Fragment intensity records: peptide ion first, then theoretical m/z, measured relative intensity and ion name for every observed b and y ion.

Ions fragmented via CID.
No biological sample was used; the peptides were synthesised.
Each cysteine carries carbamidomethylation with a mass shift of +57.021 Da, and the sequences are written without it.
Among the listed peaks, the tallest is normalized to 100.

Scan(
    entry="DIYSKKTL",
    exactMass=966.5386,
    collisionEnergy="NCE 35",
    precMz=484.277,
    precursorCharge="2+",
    mz_array=[370.221, 739.435, 426.763, 576.372, 361.245, 735.404, 229.118, 418.729, 233.150, 392.182, 836.451, 489.340, 607.309, 288.689, 368.205, 245.173],
    intensity_array=[100, 81, 51, 34, 23, 23, 21, 18, 10, 7, 3, 3, 3, 1, 1, 1],
    ion=["y6^2", "y6", "y7^2", "y5", "y3", "b6", "b2", "b7^2", "y2", "b3", "b7", "y4", "b5", "y5^2", "b6^2", "y4^2"]
)

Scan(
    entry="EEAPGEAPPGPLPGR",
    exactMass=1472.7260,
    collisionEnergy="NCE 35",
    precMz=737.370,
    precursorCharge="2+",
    mz_array=[572.809, 790.457, 684.284, 608.328, 861.494, 1145.547, 1144.611, 329.193, 693.404, 395.732, 613.246, 330.130, 539.330, 596.352, 935.411, 1215.648, 484.204, 1047.558, 990.537, 781.336, 427.182, 672.849, 1299.622, 524.283, 259.092, 347.206, 1242.600, 878.389, 442.277, 1032.463, 431.251, 1344.691],
    intensity_array=[100, 83, 29, 29, 18, 17, 12, 11, 6, 6, 5, 4, 3, 3, 2, 2, 2, 2, 1, 1, 1, 1, 1, 1, 1, 1, 1, 1, 1, 1, 1, 1],
    ion=["y12^2", "y8", "b7", "y13^2", "y9", "b12", "y12", "y3", "y7", "y8^2", "b6", "b3", "y5", "y6", "b10", "y13", "b5", "y11", "y10", "b8", "b4", "y14^2", "b14", "y11^2", "b2", "y7^2", "b13", "b9", "y4", "b11", "y9^2", "y14"]
)

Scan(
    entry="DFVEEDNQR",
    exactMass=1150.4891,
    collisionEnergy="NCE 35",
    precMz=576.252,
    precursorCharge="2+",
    mz_array=[790.333, 263.103, 661.290, 889.401, 445.204, 362.171, 532.247, 491.214, 620.256, 417.220, 735.283, 303.178, 977.385, 175.119, 849.326, 518.738, 395.670, 266.627, 331.149],
    intensity_array=[100, 48, 45, 43, 39, 33, 23, 20, 12, 9, 6, 5, 4, 3, 3, 2, 1, 1, 1],
    ion=["y6", "b2", "y5", "y7", "y7^2", "b3", "y4", "b4", "b5", "y3", "b6", "y2", "b8", "y1", "b7", "y8^2", "y6^2", "y4^2", "y5^2"]
)

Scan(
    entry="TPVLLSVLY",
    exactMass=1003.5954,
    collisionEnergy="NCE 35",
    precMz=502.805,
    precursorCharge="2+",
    mz_array=[823.529, 182.081, 481.266, 524.344, 295.165, 710.445, 806.502, 411.260, 594.350, 394.234, 611.376, 199.108, 707.434, 298.176],
    intensity_array=[100, 45, 40, 28, 19, 16, 12, 7, 3, 2, 1, 1, 1, 1],
    ion=["b8", "y1", "y4", "b5", "y2", "b7", "y7", "b4", "y5", "y3", "b6", "b2", "y6", "b3"]
)

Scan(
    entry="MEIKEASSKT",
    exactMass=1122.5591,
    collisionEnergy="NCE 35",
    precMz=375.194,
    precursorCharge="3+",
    mz_array=[432.245, 496.767, 261.090, 422.225, 502.269, 502.758, 351.678, 493.262, 622.304, 335.193, 316.160, 120.066, 631.312, 211.616, 247.134, 248.160, 702.349, 251.638, 395.194, 311.656, 375.703, 876.413, 750.399, 438.710, 374.174, 168.100, 789.381],
    intensity_array=[100, 88, 25, 7, 7, 7, 5, 4, 4, 3, 3, 2, 1, 1, 1, 1, 1, 1, 1, 1, 1, 1, 1, 1, 1, 1, 1],
    ion=["y8^2", "y9^2", "b2", "y4", "b4", "b9^2", "b6^2", "y5", "y6", "y3", "b5^2", "y1", "b5", "y4^2", "y5^2", "y2", "b6", "b4^2", "b7^2", "y6^2", "y7^2", "b8", "y7", "b8^2", "b3", "y3^2", "b7"]
)

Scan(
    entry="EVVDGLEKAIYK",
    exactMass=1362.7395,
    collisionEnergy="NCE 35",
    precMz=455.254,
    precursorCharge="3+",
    mz_array=[568.322, 310.176, 311.700, 423.260, 494.297, 432.763, 212.134, 229.118, 622.392, 155.592, 247.652, 147.113, 751.435, 471.251, 617.856, 328.187, 1036.567, 613.319, 500.235, 742.362, 921.540, 1054.578, 941.494],
    intensity_array=[100, 19, 6, 4, 4, 3, 2, 1, 1, 1, 1, 1, 1, 1, 1, 1, 1, 1, 1, 1, 1, 1, 1],
    ion=["y10^2", "y2", "y5^2", "y3", "y4", "y7^2", "y3^2", "b2", "y5", "y2^2", "y4^2", "y1", "y6", "b9^2", "y11^2", "b3", "y9", "b6", "b5", "b7", "y8", "b10", "b9"]
)

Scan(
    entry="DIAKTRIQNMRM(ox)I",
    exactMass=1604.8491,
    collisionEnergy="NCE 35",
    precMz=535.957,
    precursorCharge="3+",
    mz_array=[689.376, 589.810, 653.858, 680.322, 229.118, 520.796, 435.238, 664.367, 461.236, 300.155, 737.885, 463.775, 343.203, 586.316, 428.250, 566.279, 399.745, 921.464, 808.380, 279.137, 685.399, 539.286, 798.483, 265.153, 218.123, 926.542, 1077.566, 1178.613],
    intensity_array=[100, 22, 18, 8, 6, 4, 4, 3, 2, 2, 2, 1, 1, 1, 1, 1, 1, 1, 1, 1, 1, 1, 1, 1, 1, 1, 1, 1],
    ion=["y11^2", "y9^2", "y10^2", "y5", "b2", "b9^2", "y3", "b11^2", "y7^2", "b3", "b12^2", "b8^2", "b6^2", "b10^2", "b4", "y4", "b7^2", "y7", "y6", "y2", "b6", "y8^2", "b7", "b5^2", "y3^2", "b8", "y8", "y9"]
)

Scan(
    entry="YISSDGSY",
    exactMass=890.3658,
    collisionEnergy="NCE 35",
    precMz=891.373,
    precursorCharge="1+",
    mz_array=[615.226, 710.299, 566.246, 528.194, 623.267, 277.155, 728.310, 441.162, 364.187, 451.219, 326.135, 269.113],
    intensity_array=[100, 57, 49, 22, 17, 8, 8, 6, 6, 4, 3, 2],
    ion=["y6", "b7", "b5", "y5", "b6", "b2", "y7", "y4", "b3", "b4", "y3", "y2"]
)

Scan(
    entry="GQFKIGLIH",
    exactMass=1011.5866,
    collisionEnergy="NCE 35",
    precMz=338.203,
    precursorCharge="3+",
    mz_array=[414.261, 186.087, 439.266, 276.679, 461.251, 552.350, 287.671, 220.137, 382.245, 156.077, 269.161, 231.129, 316.182, 574.335, 372.724, 191.626, 478.290, 340.726, 631.356, 429.266, 744.440, 680.445],
    intensity_array=[100, 12, 7, 3, 2, 2, 2, 1, 1, 1, 1, 1, 1, 1, 1, 1, 1, 1, 1, 1, 1, 1],
    ion=["y7^2", "b2", "y4", "y5^2", "b4", "y5", "b5^2", "y4^2", "y3", "y1", "y2", "b4^2", "b6^2", "b5", "b7^2", "y3^2", "y8^2", "y6^2", "b6", "b8^2", "b7", "y6"]
)

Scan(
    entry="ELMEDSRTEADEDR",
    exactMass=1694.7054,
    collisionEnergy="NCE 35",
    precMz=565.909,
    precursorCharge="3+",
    mz_array=[661.776, 597.255, 727.297, 605.253, 539.742, 534.215, 496.226, 419.188, 546.237, 835.343, 734.295, 303.130, 418.175, 243.134, 861.377, 431.192, 290.146, 618.244, 503.217, 761.304, 703.791, 639.269, 481.716, 783.839, 175.119, 267.611, 374.174, 705.276, 962.425, 991.444, 210.098, 1091.467, 1277.531, 1162.505],
    intensity_array=[100, 61, 59, 57, 38, 31, 12, 10, 9, 8, 8, 7, 7, 6, 5, 4, 3, 3, 3, 3, 2, 2, 2, 2, 2, 1, 1, 1, 1, 1, 1, 1, 1, 1],
    ion=["y11^2", "y10^2", "y12^2", "y5", "y9^2", "y4", "y8^2", "y3", "b9^2", "y7", "y6", "y5^2", "y7^2", "b2", "b7", "b7^2", "y2", "b5", "b4", "b13^2", "b12^2", "b11^2", "b8^2", "y13^2", "y1", "y4^2", "b3", "b6", "b8", "y8", "y3^2", "b9", "b11", "b10"]
)